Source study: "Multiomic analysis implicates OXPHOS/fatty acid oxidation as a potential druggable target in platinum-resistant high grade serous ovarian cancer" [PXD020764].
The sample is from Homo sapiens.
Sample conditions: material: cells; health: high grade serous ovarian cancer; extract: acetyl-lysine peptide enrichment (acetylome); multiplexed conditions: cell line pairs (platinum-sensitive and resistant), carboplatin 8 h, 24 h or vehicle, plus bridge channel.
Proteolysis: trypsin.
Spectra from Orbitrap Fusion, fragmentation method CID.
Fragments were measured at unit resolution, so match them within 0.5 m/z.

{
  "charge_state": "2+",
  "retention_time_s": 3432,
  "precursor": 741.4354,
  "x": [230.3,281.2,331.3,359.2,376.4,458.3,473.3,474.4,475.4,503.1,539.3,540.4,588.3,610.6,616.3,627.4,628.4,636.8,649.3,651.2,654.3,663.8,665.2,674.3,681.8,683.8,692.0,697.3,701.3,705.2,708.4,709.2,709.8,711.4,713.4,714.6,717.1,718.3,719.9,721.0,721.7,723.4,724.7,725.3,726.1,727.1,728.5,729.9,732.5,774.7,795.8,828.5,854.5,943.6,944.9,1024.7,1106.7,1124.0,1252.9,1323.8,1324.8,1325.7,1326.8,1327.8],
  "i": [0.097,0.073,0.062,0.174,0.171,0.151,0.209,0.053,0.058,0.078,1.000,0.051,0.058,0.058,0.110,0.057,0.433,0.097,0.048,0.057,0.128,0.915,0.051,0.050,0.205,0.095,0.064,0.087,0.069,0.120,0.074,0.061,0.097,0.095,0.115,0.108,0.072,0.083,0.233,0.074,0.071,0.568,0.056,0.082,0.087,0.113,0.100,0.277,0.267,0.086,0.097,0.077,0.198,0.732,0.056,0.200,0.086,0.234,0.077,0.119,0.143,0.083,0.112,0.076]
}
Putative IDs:
* [+229.1629]-EVK[+42.0106]LSDYK[+229.1629]: 0.99
PTMs: a TMT 6/10/11-plex tag on the N-terminus, acetylation on K3 and a TMT 6/10/11-plex tag on K8
Formula: C62[13C]8H114N12[15N]2O20
Theoretical neutral mass: 1480.8543 Da
Error: +1.3 ppm
Matched intensity: 36%
Bonds covered: 6 of 7
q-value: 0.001
Protein: Peroxiredoxin-2 (PRDX2, P32119)
Protein positions: 27-34
Species: Homo sapiens
Order not fixed by the main ion series: L4-S5
Fragment matches: 539.3 is y2, 943.6 is b6, 628.4 is b3, 732.5 is p-H2O 2+, 1024.7 is y6, 854.5 is y5, 359.2 is b1, 376.4 is y1, 458.3 is b2, 1106.7 is b7, 828.5 is b5, 331.3 is a1, 540.4 is y2 isotope